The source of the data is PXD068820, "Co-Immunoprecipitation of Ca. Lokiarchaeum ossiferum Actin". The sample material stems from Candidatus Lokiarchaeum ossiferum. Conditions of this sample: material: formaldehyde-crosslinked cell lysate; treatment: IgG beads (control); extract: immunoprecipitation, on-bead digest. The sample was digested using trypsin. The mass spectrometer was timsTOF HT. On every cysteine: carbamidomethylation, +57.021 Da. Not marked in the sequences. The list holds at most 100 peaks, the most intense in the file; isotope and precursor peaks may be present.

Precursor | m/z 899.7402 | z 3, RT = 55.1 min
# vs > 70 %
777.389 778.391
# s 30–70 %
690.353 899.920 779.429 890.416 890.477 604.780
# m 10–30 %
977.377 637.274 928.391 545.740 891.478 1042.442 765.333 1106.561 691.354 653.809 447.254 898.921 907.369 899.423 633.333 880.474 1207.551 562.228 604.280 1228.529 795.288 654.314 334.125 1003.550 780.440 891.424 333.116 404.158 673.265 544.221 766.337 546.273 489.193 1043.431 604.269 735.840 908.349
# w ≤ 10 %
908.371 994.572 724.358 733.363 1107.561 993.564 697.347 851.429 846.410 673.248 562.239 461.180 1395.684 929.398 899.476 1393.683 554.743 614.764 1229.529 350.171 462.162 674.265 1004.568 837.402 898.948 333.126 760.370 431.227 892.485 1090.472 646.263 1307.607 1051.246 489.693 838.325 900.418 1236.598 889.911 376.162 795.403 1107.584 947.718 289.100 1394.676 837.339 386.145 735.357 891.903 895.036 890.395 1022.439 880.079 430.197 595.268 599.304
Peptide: CGMGTASTAASIVVYWNYQNSTCR [0.90]
Mods: only the fixed ones; Formula: C113H173N33O38S3; Error: +7.6 ppm; Bond coverage: 6 of 23; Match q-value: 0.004; Protein: Protease 1 (P15636); Residues: 263-286; Observed mass: 2696.199 Da; Peptide ends: one end was not made by the enzyme; Order not shown by the fragments: C1-V13, V14-Y15, N20-R24
Identified fragments: y9^2 at 614.764; y5 at 637.274; y6 at 765.333; y6 M+1 at 766.337; y7 at 928.391; y7 M+1 at 929.398; b11-H2O at 977.377; y8 at 1042.442; b12-H2O at 1090.472; b13 at 1207.551; y9 at 1228.529; y9 M+1 at 1229.529